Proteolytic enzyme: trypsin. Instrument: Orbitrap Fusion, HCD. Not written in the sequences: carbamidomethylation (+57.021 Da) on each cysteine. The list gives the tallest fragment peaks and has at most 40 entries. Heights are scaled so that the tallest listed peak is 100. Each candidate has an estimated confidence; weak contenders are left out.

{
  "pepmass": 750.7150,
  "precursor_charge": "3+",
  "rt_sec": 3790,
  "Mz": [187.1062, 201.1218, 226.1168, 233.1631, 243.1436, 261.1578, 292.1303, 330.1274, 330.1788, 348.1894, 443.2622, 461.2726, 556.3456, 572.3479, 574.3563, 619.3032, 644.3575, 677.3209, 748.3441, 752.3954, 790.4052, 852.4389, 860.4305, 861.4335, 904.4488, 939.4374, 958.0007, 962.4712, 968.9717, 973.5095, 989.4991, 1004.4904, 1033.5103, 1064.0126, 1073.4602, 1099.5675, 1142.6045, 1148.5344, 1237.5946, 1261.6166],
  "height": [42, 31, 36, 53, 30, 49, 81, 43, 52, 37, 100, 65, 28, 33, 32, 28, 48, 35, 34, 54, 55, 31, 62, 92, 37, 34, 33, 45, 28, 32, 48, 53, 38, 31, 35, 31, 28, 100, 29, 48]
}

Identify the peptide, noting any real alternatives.
NKAESFIAQIDATLEDNKDK, probability 0.99

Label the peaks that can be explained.
187.1062 -> y3-NH3^2; 226.1168 -> b2-NH3; 233.1631 -> FI-CO internal; 243.1436 -> b2; 261.1578 -> FI internal; 330.1788 -> SFI-H2O internal; 348.1894 -> SFI internal; 619.3032 -> y5; 677.3209 -> b6; 748.3441 -> y6; 790.4052 -> b7; 861.4335 -> b8; 904.4488 -> y16^2; 962.4712 -> y8; 968.9717 -> y17^2; 989.4991 -> b9; 1004.4904 -> y18^2; 1033.5103 -> y9; 1148.5344 -> y10; 1261.6166 -> y11

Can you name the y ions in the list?
y5, y6, y8, y9, y10, y11, y16, y17 and y18.

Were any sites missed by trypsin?
It contains 2, located after K2 and K18.

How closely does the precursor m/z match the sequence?
Compared with the calculated m/z (750.7131), the error amounts to +2.5 ppm.